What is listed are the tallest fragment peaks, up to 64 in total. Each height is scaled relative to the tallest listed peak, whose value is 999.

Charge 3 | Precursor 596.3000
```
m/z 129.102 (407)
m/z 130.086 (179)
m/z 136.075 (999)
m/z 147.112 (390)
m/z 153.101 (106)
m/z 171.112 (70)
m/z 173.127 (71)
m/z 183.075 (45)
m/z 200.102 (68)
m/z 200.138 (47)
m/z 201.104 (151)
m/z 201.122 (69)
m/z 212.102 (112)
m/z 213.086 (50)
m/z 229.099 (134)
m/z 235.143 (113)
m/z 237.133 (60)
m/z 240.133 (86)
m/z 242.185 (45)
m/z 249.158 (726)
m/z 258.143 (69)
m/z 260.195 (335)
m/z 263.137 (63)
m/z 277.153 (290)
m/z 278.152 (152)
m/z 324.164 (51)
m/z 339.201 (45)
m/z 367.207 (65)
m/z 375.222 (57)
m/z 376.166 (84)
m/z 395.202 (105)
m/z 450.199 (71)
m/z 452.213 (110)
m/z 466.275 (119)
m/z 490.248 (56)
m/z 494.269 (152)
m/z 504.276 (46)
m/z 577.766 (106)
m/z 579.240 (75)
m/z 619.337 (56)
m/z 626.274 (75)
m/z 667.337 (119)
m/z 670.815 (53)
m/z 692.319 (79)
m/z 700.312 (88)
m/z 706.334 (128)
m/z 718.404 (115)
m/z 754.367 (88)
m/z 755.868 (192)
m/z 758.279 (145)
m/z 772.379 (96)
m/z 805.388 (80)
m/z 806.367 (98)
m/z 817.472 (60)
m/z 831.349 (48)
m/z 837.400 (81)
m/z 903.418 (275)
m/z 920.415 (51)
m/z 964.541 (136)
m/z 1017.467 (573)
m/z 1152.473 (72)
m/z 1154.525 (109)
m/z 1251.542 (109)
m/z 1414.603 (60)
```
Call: IYVASVHPDLSDDDIK (high)
Mods: none
Chemical formula: C79H123N19O28
Calculated mass: 1785.8785 Da
Error: -0.2 ppm
Share of listed intensity explained: 63%
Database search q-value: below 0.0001
Protein: Poly-U binding splicing factor b (PUF60, A0A671XYB3)
Protein positions: 222-237
Order taken from the database: S5-V6, L10-D12
What each peak is: 147.112 is y1 | 260.195 is y2 | 375.222 is y3 | 490.248 is y4 | 805.388 is y7 | 920.415 is y8 | 1017.467 is y9 | 1154.525 is y10 | 577.766 is y10++ | 670.815 is y12++ | 706.334 is y13++ | 755.868 is y14++ | 837.400 is y15++ | 277.153 is b2 | 129.102 is y1-H2O | 130.086 is y1-NH3 | 242.185 is y2-H2O | 249.158 is a2 | 171.112 is int VA | 173.127 is int LS-CO | 201.122 is int LS | 213.086 is int PD | 235.143 is int YV-CO | 237.133 is int VH | 240.133 is int VAS-H2O | 258.143 is int VAS | 263.137 is int YV | 324.164 is int SVH | 395.202 is int ASVH | 136.075 is imm Y

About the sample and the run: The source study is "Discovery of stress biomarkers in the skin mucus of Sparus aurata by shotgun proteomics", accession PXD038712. Origin (species): Sparus aurata. Sample conditions: material: skin mucus; treatment: hypoxia. Protease for the digest: trypsin. The mass spectrometer used for acquisition was Q Exactive.